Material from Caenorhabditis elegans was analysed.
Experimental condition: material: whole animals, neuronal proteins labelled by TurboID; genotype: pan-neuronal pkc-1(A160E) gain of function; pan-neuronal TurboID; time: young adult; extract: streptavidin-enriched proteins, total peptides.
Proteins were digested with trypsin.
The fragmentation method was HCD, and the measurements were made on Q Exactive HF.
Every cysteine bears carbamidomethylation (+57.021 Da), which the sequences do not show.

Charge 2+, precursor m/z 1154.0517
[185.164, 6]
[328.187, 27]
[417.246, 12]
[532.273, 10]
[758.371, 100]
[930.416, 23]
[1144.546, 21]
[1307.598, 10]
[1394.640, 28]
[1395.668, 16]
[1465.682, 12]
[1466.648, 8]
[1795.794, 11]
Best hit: VIDLADNTASYTIGDPEDELR
Conf.: 99%
Formula: C98H155N25O39; Mass error: -1.1 ppm; Share of listed intensity explained: 91%; Backbone bonds with an ion: 10 of 20; Measured neutral mass: 2306.089 Da
Peaks accounted for:
185.164  a2
328.187  b3
417.246  y3
532.273  y4
758.371  y6
930.416  y8
1144.546  y10
1307.598  y11
1394.640  y12
1465.682  y13
1795.794  y16